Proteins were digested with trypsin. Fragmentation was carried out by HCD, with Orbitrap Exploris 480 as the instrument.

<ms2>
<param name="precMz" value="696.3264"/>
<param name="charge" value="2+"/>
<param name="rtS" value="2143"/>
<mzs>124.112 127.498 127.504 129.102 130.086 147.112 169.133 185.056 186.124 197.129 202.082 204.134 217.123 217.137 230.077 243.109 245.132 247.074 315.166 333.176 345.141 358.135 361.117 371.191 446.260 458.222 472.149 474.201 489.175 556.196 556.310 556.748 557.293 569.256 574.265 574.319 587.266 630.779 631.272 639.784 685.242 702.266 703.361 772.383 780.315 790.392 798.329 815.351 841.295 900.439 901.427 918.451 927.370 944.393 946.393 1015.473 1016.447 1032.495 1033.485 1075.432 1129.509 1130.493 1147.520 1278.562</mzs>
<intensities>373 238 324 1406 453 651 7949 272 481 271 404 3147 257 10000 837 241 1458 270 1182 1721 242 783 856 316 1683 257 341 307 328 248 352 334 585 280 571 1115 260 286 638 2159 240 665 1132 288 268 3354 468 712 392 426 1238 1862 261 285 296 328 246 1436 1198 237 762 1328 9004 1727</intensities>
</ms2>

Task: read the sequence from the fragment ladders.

For precursor m/z 696.3264 and charge 2+: neutral mass 1390.638 Da.

y series, reading in from the C-terminus, initial value water plus a proton (19.018):
y1 147.112: +128.094 = K
y2 204.134: +57.022 = G
y3 333.176: +129.042 = E
y4 446.260: +113.084 = L/I
y5 574.319: +128.059 = Q
y6 703.361: +129.042 = E
y7 790.392: +87.031 = S
y8 918.451: +128.059 = Q
y9 1032.495: +114.044 = N
y10 1147.520: +115.025 = D
y11 1278.562: +131.042 = M
Gap from the last y ion to MH+: 113.08 = L/I

b fragments, read from the N-terminus, starting with one proton (1.007):
b2 245.132: +244.125 = a gap (could be F + P, or L/I + M, in either order)
b4 474.201: +229.069 = a gap (could be D + N, in either order)
b? 946.393: +472.192 = a gap (residues unknown)

For the matched peptide, IMDNQSEQLEGK, the calculated mass is 1390.640 Da. These steps cannot tell L from I.

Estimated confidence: 99%
Annotation: 129.102 (y1-H2O), 130.086 (y1-NH3), 147.112 (y1), 186.124 (y2-H2O), 202.082 (int. DN-CO), 204.134 (y2), 217.137 (a2), 230.077 (int. DN), 243.109 (int. NQ), 245.132 (b2), 247.074 (int. MD), 315.166 (y3-H2O), 333.176 (y3), 345.141 (int. QSE), 358.135 (int. DNQ), 361.117 (int. MDN), 371.191 (int. EQL), 446.260 (y4), 458.222 (int. SEQL), 474.201 (b4), 489.175 (int. MDNQ), 556.310 (y5-H2O), 557.293 (y5-NH3), 574.265 (y10^2), 574.319 (y5), 630.779 (y11-H2O^2), 631.272 (y11-NH3^2), 639.784 (y11^2), 703.361 (y6), 772.383 (y7-H2O), 790.392 (y7), 900.439 (y8-H2O), 901.427 (y8-NH3), 918.451 (y8), 946.393 (b8), 1015.473 (y9-NH3), 1032.495 (y9), 1129.509 (y10-H2O), 1130.493 (y10-NH3), 1147.520 (y10), 1278.562 (y11)